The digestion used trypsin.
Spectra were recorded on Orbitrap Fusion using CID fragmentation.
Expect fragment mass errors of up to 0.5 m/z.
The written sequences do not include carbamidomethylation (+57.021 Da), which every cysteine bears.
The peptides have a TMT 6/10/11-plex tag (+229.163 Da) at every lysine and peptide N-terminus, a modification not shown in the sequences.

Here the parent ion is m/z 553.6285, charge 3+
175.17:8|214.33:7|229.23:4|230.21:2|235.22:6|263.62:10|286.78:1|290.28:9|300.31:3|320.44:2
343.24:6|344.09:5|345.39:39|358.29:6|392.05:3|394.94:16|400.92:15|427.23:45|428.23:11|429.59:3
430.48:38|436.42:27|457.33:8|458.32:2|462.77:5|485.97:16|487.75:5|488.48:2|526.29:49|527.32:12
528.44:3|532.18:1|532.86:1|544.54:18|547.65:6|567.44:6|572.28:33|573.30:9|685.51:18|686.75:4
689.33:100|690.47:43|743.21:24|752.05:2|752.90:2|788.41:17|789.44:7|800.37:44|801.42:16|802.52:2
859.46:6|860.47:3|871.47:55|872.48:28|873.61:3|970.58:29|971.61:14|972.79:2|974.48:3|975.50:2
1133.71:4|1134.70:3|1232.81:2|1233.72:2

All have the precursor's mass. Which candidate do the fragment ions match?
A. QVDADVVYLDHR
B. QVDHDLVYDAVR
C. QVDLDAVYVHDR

C (QVDLDAVYVHDR). Matches (b and y ions) = 10 for A, 8 for B and 25 for C.

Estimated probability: 99%
What each peak is: 175.17 y1, 214.33 y3^2, 263.62 y4^2 or y6^3, 290.28 y2, 345.39 y5^2, 358.29 b1, 394.94 y6^2, 400.92 b5^2, 427.23 y3, 428.23 y3 M+1, 430.48 y7^2, 436.42 b6^2, 457.33 b2, 458.32 b2 M+1, 485.97 b7^2, 487.75 y8^2, 526.29 y4, 527.32 y4 M+1, 544.54 y9^2, 547.65 p-H2O^3, 567.44 b8^2, 572.28 b3, 573.30 b3 M+1, 685.51 b10^2 or b4, 689.33 y5, 690.47 y5 M+1, 743.21 b11^2, 788.41 y6, 789.44 y6 M+1, 800.37 b5, 801.42 b5 M+1, 859.46 y7, 860.47 y7 M+1, 871.47 b6, 872.48 b6 M+1, 970.58 b7, 971.61 b7 M+1, 974.48 y8, 975.50 y8 M+1, 1133.71 b8, 1134.70 b8 M+1